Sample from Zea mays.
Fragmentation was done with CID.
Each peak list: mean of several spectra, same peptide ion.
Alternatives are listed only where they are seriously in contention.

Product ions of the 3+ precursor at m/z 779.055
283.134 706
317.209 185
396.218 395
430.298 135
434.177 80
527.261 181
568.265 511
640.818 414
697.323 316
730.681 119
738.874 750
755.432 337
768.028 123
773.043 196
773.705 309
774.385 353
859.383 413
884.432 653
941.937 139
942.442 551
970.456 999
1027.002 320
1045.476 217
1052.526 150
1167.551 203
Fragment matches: 283.13 b3 | 317.21 y3 | 396.22 b4 | 430.30 y4 | 568.27 b6 | 640.82 y11++ | 738.87 y13++ | 755.43 y7 | 773.04 precursor-H2O+++ | 774.39 y14++ | 859.38 b9 | 884.43 y16++ | 941.94 y17++ | 970.46 y18++ | 1027.00 y19++ | 1045.48 b20++ | 1052.53 y9 | 1167.55 y10
Best match: PGQIGN[Deamidated]GYAPVLDC[Carbamidomethyl]HTSHIAVK 99%
Molecular formula: C102H159N29O32S
Explained intensity: 81%
Backbone bonds with an ion: 13 of 21